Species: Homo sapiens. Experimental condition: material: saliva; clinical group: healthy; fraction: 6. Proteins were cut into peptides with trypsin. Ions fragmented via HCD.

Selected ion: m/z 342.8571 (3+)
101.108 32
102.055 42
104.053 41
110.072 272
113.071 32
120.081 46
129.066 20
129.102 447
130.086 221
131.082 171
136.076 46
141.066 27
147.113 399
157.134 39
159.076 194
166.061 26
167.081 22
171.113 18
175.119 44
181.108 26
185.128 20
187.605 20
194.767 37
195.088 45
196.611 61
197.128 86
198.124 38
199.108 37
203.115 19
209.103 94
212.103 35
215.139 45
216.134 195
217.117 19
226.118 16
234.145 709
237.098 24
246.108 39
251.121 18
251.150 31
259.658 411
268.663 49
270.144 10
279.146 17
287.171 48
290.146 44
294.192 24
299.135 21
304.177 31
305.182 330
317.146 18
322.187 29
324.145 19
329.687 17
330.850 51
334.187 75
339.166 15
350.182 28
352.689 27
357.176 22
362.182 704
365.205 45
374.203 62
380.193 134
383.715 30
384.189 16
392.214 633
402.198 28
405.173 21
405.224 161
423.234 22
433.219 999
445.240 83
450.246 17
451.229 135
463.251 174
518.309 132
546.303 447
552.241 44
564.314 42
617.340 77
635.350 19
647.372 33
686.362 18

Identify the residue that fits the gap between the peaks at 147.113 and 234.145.
A gap of 87.032 fits serine (S), residue mass 87.032.

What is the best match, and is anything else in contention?
1. EIHALASASK (confidence 99%)

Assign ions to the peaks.
101.11 [K immonium], 102.06 [a(1)], 110.07 [H immonium], 129.10 [y(1)-H2O], 130.09 [y(1)-NH3], 131.08 [int AS-CO], 141.07 [int AS-H2O], 147.11 [y(1)], 157.13 [int AL-CO], 159.08 [int AS], 181.11 [int HA-CO], 185.13 [int AL], 187.61 [y(4)-H2O^2], 196.61 [y(4)^2], 209.10 [int HA], 215.14 [a(2)], 216.13 [y(2)-H2O], 217.12 [y(2)-NH3], 226.12 [b(4)^2], 234.15 [y(2)], 246.11 [int SAS], 251.15 [int IH], 287.17 [y(3)-H2O], 305.18 [y(3)], 317.15 [int ASAS], 322.19 [int IHA], 352.69 [b(7)-H2O^2], 362.18 [b(3)-H2O], 374.20 [y(4)-H2O], 380.19 [b(3)], 383.72 [y(8)-H2O^2], 392.21 [y(4)], 423.23 [a(4)], 433.22 [b(4)-H2O], 445.24 [y(5)-H2O], 451.23 [b(4)], 463.25 [y(5)], 546.30 [b(5)-H2O], 564.31 [b(5)], 617.34 [b(6)-H2O], 635.35 [b(6)], 647.37 [y(7)]

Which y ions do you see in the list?
y1, y2, y3, y4, y5 and y7.

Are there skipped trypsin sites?
No missed sites.

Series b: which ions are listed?
b3, b4, b5 and b6.